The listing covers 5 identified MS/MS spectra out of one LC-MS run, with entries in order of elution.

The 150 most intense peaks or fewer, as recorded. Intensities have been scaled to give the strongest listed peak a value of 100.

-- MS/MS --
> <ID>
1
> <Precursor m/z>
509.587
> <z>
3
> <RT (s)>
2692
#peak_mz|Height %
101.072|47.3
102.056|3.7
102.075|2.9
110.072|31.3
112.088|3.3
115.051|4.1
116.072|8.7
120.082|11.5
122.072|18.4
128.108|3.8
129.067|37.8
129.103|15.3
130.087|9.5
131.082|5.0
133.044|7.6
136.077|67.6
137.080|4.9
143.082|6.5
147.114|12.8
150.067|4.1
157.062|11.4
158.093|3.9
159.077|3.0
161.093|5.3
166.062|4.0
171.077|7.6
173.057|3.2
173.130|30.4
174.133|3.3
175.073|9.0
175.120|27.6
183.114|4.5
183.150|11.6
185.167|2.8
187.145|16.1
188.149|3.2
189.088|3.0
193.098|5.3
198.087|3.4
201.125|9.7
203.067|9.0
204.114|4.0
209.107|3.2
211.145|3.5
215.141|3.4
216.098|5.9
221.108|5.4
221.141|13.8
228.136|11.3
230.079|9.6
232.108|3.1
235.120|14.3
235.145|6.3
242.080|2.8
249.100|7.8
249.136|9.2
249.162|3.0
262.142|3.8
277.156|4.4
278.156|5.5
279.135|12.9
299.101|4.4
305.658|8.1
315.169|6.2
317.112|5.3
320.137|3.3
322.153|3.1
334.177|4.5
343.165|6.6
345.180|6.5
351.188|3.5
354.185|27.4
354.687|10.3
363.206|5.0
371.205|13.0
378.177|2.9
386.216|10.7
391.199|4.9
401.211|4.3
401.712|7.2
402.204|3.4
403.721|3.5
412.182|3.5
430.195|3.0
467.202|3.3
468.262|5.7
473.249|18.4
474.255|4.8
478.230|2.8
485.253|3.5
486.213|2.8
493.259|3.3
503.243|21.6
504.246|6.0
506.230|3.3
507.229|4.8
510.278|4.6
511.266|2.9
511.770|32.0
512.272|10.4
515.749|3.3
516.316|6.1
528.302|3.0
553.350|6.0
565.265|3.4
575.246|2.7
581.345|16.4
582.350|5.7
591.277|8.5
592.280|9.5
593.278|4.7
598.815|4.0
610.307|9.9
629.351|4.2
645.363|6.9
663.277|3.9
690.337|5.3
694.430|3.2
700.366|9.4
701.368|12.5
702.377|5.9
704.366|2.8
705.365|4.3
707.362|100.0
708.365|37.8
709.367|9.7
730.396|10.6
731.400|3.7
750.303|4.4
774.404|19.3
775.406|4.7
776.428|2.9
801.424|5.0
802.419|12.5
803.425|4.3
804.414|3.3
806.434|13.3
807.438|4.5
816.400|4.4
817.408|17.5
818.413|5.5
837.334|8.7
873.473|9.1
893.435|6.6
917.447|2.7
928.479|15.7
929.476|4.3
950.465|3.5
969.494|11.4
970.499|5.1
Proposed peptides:
- GASDGGLYVPHSPNR | high, 99%
PTMs: none
Species: Candida albicans
Annotation:
y6: 707.362
Imm-Y: 136.077
a2: 101.072
b2: 129.067
y6 iso1: 708.365
Imm-H: 110.072
y1: 175.120
y6 2+: 354.185
y4: 473.249
y7: 806.434
y8: 969.494
int(GGL): 228.136
y3: 386.216
y6 2+ iso1: 354.687
y5: 610.307
y6 iso2: 709.367
int(DGG): 230.079
y5 2+: 305.658
int(DGGL): 343.165
y6-H2O 2+: 345.180
b3: 216.098
y6-NH3: 690.337
int(SDGG): 317.112
y8 iso1: 970.499
int(GGLY): 391.199
Imm-Y iso1: 137.080
y4 iso1: 474.255
y7 iso1: 807.438
int(GLY): 334.177
y11 2+: 598.815
y1-NH3: 158.093
y7 2+: 403.721
y8 2+: 485.253
b3-H2O: 198.087
Imm-R-NH3: 112.088
int(PHS): 322.153
a2 iso1: 102.075
b10: 917.447

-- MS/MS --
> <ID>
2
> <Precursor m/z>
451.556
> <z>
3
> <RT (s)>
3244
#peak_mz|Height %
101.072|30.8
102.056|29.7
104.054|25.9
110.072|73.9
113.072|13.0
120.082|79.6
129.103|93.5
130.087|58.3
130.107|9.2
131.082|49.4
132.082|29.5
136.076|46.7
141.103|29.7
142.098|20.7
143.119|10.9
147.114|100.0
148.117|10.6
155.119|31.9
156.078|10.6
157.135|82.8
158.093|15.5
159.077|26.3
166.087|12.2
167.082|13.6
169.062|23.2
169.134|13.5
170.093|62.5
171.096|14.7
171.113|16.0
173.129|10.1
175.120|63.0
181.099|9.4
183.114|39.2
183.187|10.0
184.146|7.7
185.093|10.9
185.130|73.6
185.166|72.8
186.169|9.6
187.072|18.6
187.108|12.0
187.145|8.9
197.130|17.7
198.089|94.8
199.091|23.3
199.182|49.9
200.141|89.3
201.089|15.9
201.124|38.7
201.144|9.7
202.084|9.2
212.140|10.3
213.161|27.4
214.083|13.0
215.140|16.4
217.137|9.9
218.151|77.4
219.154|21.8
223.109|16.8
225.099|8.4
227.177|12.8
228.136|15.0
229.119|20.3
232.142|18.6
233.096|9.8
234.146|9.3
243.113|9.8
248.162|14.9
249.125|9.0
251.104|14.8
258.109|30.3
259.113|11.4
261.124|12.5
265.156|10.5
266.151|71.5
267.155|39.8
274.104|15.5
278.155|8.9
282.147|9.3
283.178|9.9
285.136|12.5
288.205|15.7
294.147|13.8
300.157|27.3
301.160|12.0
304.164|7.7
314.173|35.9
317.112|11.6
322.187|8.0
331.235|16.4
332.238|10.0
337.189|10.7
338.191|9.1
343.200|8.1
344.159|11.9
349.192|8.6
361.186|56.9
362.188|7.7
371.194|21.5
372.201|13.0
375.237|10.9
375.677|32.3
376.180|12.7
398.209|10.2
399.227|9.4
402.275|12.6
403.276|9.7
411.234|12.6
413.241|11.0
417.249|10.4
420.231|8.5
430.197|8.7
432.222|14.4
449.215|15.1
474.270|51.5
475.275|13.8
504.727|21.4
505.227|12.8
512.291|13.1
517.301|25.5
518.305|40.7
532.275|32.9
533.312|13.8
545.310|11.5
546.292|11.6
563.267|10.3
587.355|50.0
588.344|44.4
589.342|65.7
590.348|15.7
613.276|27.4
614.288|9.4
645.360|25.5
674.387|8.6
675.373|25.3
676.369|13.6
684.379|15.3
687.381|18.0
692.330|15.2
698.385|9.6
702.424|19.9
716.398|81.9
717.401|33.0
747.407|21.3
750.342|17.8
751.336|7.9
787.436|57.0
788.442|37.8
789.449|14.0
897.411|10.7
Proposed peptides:
- NIVEFHSDYTK | high, 99%
PTMs: none
Species: Candida albicans
Annotation:
y1: 147.114
y1-H2O: 129.103
a2: 200.141
Imm-F: 120.082
Imm-H: 110.072
y1-NH3: 130.087
Imm-Y: 136.076
y6 2+: 375.677
Imm-E: 102.056
y8-H2O 2+: 504.727
y6: 750.342
y7 2+: 449.215
b2: 228.136
y2: 248.162
y8-H2O 2+ iso1: 505.227
y6 2+ iso1: 376.180
y7: 897.411
y1 iso1: 148.117
y9 2+: 563.267
a2 iso1: 201.144
y1-H2O iso1: 130.107

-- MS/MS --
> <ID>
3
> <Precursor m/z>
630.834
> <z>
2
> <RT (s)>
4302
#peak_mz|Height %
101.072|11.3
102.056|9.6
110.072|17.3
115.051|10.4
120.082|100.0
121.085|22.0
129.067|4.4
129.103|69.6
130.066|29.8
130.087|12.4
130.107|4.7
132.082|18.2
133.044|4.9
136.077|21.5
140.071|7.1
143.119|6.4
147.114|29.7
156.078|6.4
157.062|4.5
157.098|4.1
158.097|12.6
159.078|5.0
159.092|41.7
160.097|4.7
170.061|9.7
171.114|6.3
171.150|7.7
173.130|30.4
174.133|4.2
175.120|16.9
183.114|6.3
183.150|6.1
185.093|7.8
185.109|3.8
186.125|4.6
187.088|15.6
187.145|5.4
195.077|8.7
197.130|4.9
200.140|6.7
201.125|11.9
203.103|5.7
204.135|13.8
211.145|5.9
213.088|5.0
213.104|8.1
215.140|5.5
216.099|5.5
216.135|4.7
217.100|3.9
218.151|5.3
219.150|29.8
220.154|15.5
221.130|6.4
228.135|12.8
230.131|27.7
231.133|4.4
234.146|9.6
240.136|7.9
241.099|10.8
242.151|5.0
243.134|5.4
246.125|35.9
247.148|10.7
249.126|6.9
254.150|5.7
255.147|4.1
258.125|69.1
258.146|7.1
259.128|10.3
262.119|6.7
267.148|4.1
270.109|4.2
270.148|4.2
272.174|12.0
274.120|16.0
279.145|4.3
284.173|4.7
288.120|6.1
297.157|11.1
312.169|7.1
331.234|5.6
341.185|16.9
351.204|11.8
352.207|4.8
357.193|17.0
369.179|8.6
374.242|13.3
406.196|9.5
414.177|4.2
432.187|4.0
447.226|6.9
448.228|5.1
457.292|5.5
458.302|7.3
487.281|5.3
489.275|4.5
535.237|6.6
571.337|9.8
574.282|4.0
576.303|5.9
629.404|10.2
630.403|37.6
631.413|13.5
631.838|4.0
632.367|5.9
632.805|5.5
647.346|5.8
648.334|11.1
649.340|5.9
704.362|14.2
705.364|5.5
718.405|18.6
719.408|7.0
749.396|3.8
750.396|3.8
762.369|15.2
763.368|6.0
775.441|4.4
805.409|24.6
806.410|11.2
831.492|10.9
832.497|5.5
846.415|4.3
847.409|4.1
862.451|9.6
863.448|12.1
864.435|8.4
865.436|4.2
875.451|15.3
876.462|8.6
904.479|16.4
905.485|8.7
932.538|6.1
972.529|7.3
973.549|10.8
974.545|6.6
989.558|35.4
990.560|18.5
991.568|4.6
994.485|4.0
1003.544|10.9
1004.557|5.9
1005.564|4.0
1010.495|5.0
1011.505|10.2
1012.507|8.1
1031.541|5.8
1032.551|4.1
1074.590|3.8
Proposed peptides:
- WAVVTGASDGIGK | high, 99%
PTMs: none
Species: Candida albicans
Annotation:
y1-H2O: 129.103
b2: 258.125
Imm-W: 159.092
y1: 147.114
a2: 230.131
y9: 805.409
b3: 357.193
y10: 904.479
y8: 704.362
y2: 204.135
y4: 374.242
int(GIG): 228.135
y1-NH3: 130.087
y9 iso1: 806.410
y11: 1003.544
b2 iso1: 259.128
y10 iso1: 905.485
int(VTG-H2O): 240.136
int(VTG): 258.146
y6: 576.303
y7: 647.346
y8 iso1: 705.364
int(GAS): 216.099
Imm-W iso1: 160.097
y1-H2O iso1: 130.107
y2-H2O: 186.125
a2 iso1: 231.133
y12: 1074.590

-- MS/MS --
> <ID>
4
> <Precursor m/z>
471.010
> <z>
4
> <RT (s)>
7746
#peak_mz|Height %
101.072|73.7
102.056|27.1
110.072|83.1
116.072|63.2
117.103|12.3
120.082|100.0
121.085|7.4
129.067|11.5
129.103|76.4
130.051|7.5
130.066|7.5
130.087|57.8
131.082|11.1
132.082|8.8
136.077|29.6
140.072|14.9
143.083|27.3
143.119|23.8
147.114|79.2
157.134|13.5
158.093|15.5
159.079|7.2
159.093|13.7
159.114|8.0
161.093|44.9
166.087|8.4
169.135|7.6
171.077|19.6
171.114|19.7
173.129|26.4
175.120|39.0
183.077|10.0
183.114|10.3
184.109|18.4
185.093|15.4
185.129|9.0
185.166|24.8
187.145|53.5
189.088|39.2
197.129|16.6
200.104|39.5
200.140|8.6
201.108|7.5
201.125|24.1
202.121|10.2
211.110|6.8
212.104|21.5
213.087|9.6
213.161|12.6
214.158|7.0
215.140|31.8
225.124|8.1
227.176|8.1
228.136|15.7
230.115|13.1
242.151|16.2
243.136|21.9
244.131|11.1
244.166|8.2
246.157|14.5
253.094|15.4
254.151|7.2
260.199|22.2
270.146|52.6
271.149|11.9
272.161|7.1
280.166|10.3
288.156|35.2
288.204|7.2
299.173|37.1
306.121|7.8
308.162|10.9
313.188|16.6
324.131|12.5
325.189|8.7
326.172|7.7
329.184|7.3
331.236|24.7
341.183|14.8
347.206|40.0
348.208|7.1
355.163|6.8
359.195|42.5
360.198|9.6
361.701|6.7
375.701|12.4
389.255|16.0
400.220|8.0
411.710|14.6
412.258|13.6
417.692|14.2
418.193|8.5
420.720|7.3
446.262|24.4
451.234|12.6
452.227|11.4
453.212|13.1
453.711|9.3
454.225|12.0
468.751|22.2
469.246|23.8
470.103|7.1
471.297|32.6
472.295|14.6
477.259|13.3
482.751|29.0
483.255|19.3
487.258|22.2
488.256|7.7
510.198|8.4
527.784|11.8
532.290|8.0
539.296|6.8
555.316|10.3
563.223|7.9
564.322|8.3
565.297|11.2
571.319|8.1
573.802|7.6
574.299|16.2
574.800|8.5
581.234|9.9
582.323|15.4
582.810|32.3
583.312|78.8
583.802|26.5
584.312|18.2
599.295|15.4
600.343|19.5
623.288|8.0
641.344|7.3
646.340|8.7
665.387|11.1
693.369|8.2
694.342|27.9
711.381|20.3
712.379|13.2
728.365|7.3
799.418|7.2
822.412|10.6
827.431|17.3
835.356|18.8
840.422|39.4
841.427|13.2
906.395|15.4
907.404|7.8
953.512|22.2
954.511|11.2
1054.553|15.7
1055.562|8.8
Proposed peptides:
- STVAQLVQTLEQHDALK | high, 99%
PTMs: none
Species: Candida albicans
Annotation:
Imm-H: 110.072
y1: 147.114
y1-H2O: 129.103
Imm-Q: 101.072
y1-NH3: 130.087
b3-H2O: 270.146
a2: 161.093
b4: 359.195
y7: 840.422
b2: 189.088
int(VAQ): 299.173
b3: 288.156
y10-H2O 2+: 582.810
Imm-E: 102.056
y3: 331.236
y4: 446.262
b5-H2O: 469.246
y8: 953.512
y2: 260.199
b5: 487.258
y8-NH3 2+: 468.751
y6: 711.381
b2-H2O: 171.077
b6: 600.343
int(AQL): 313.188
y9: 1054.553
b6-H2O: 582.323
b4-H2O: 341.183
y7-H2O 2+: 411.710
int(VAQL): 412.258
y8 2+: 477.259
y6 iso1: 712.379
y7 iso1: 841.427
int(HDA): 324.131
b3-H2O iso1: 271.149
y9 2+: 527.784
y8 iso1: 954.511
y7-H2O: 822.412
b4 iso1: 360.198
y9 iso1: 1055.562
int(EQHD): 510.198
y6-H2O: 693.369
int(TVAQ): 400.220
y7 2+: 420.720
y11 2+: 641.344
int(VQT): 329.184
int(TVA-H2O): 254.151
int(TVA): 272.161

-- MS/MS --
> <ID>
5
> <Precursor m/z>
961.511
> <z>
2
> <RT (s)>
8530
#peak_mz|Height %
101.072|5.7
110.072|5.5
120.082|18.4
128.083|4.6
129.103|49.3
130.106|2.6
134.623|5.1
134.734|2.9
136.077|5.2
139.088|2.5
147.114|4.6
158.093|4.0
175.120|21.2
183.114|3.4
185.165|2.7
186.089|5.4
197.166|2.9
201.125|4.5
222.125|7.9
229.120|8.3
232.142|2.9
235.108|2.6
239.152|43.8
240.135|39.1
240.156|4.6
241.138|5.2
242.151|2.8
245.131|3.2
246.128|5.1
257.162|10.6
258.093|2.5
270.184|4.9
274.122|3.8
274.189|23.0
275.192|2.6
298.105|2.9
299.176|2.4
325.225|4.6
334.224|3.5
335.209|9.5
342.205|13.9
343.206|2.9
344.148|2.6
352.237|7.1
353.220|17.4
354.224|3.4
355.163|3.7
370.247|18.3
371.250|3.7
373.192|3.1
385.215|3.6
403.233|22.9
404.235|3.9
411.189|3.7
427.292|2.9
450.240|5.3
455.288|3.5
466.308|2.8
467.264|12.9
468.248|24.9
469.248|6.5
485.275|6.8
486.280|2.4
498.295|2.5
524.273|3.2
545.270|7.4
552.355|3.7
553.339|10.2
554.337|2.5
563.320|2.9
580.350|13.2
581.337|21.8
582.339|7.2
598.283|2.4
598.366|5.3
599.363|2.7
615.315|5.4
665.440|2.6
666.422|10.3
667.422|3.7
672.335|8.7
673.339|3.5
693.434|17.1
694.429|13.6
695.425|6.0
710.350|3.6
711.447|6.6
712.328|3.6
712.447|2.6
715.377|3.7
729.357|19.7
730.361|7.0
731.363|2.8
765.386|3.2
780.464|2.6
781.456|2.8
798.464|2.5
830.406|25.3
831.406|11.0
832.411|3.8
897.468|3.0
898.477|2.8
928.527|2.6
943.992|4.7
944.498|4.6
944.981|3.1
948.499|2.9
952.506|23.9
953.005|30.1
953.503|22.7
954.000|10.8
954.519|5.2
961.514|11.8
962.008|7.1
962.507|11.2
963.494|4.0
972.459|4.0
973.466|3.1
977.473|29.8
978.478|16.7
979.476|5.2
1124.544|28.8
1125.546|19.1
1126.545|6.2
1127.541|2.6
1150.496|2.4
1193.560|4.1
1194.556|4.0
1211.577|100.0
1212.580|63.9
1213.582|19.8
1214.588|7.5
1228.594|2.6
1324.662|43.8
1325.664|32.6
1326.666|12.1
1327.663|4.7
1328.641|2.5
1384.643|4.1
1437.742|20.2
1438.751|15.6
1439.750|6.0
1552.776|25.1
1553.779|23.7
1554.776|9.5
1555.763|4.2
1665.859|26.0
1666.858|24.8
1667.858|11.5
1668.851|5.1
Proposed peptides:
- QKLDLISFFTGGPDEVR | high, 99%
PTMs: none
Species: Candida albicans
Annotation:
y11: 1211.577
y11 iso1: 1212.580
y12: 1324.662
b2-H2O: 239.152
b2-NH3: 240.135
y12 iso1: 1325.664
precursor-H2O 2+ iso1: 953.005
y9: 977.473
y10: 1124.544
y15: 1665.859
y8: 830.406
y14: 1552.776
b4-NH3: 468.248
y15 iso1: 1666.858
precursor-H2O 2+: 952.506
y14 iso1: 1553.779
y2: 274.189
y3: 403.233
precursor-H2O 2+ iso2: 953.503
b5-NH3: 581.337
y1: 175.120
y13: 1437.742
y11 iso2: 1213.582
y7: 729.357
y10 iso1: 1125.546
Imm-F: 120.082
b3: 370.247
b3-NH3: 353.220
b6-H2O: 693.434
y9 iso1: 978.478
y13 iso1: 1438.751
int(LDL): 342.205
b5-H2O: 580.350
b4-H2O: 467.264
y12 iso2: 1326.666
precursor 2+: 961.514
y15 iso2: 1667.858
precursor 2+ iso2: 962.507
y8 iso1: 831.406
precursor-H2O 2+ iso3: 954.000
b2: 257.162
y14 iso2: 1554.776
y6: 672.335
int(LD): 229.120
y11 iso3: 1214.588
b5-NH3 iso1: 582.339
precursor 2+ iso1: 962.008
b3-H2O: 352.237
y7 iso1: 730.361
b4: 485.275
b6: 711.447
b4-NH3 iso1: 469.248
y10 iso2: 1126.545
y13 iso2: 1439.750
a1: 101.072
y5: 615.315
y9 iso2: 979.476
b2-NH3 iso1: 241.138
y15 iso3: 1668.851
y12 iso3: 1327.663
b2-H2O iso1: 240.156
int(IS): 201.125
y11-H2O: 1193.560
y1-NH3: 158.093
y11-H2O iso1: 1194.556
y3 iso1: 404.235
y8 iso2: 832.411
b3 iso1: 371.250
y7-NH3: 712.328
int(LDLI): 455.288
y6 iso1: 673.339
b3-NH3 iso1: 354.224
int(IS-H2O): 183.114
int(LDL) iso1: 343.206
b7-NH3: 781.456
y7 iso2: 731.363
y2 iso1: 275.192
int(SF): 235.108
y10 iso3: 1127.541
b7-H2O: 780.464
int(DEV): 344.148
b6 iso1: 712.447
b8-NH3: 928.527
b4 iso1: 486.280
y5-NH3: 598.283

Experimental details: Sample species: Candida albicans. The protease here was trypsin. Instrument and fragmentation method: LTQ Orbitrap Elite, HCD.